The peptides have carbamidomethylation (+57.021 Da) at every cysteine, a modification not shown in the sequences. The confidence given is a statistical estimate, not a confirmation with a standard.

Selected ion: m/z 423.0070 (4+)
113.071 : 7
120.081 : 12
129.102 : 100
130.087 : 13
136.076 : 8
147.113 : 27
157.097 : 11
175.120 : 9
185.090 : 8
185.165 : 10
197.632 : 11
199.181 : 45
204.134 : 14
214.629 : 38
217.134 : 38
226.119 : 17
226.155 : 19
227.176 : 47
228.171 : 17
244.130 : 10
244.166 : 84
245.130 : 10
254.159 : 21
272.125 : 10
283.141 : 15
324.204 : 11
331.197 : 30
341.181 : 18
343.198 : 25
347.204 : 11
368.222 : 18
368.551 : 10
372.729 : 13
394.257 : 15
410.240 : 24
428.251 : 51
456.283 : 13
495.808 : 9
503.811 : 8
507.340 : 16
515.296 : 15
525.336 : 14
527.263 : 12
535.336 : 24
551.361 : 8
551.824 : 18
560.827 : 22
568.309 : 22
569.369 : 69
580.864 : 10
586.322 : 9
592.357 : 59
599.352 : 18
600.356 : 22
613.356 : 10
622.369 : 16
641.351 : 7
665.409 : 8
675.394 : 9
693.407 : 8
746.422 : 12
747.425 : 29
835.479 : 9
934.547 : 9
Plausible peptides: {"ILVKDPRPALGTPSPK": "99%"}
Modified residues: none | Elemental formula: C77H133N21O21 | Calculated mass: 1687.9985 Da | Order not shown by the fragments: V3-D5, P6-A9
Peak labels:
113.071 : 7 <n/a>
120.081 : 12 <n/a>
129.102 : 100 <y(1)-H2O>
130.087 : 13 <y(1)-NH3>
136.076 : 8 <n/a>
147.113 : 27 <y(1)>
157.097 : 11 <y(3)-H2O^2>
175.120 : 9 <n/a>
185.090 : 8 <int(PS)>
185.165 : 10 <n/a>
197.632 : 11 <n/a>
199.181 : 45 <a(2)>
204.134 : 14 <n/a>
214.629 : 38 <y(4)^2>
217.134 : 38 <n/a>
226.119 : 17 <n/a>
226.155 : 19 <y(2)-H2O>
227.176 : 47 <b(2)>
228.171 : 17 <int(VK)>
244.130 : 10 <int(KD)>
244.166 : 84 <y(2)>
245.130 : 10 <n/a>
254.159 : 21 <n/a>
272.125 : 10 <n/a>
283.141 : 15 <n/a>
324.204 : 11 <n/a>
331.197 : 30 <y(3)>
341.181 : 18 <int(KDP)>
343.198 : 25 <int(VKD)>
347.204 : 11 <n/a>
368.222 : 18 <n/a>
368.551 : 10 <n/a>
372.729 : 13 <n/a>
394.257 : 15 <n/a>
410.240 : 24 <y(4)-H2O>
428.251 : 51 <y(4)>
456.283 : 13 <int(LVKD)>
495.808 : 9 <b(9)^2>
503.811 : 8 <n/a>
507.340 : 16 <n/a>
515.296 : 15 <n/a>
525.336 : 14 <n/a>
527.263 : 12 <n/a>
535.336 : 24 <int(PRPAL)>
551.361 : 8 <b(5)-H2O>
551.824 : 18 <y(11)-H2O^2>
560.827 : 22 <y(11)^2>
568.309 : 22 <y(6)-H2O>
569.369 : 69 <b(5)>
580.864 : 10 <b(11)^2>
586.322 : 9 <y(6)>
592.357 : 59 <int(PRPALG)>
599.352 : 18 <n/a>
600.356 : 22 <n/a>
613.356 : 10 <n/a>
622.369 : 16 <n/a>
641.351 : 7 <n/a>
665.409 : 8 <n/a>
675.394 : 9 <n/a>
693.407 : 8 <n/a>
746.422 : 12 <n/a>
747.425 : 29 <n/a>
835.479 : 9 <n/a>
934.547 : 9 <n/a>

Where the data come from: Conditions of this sample: run type: standard. Fragmentation was carried out by HCD. The sample consists of synthetic peptides.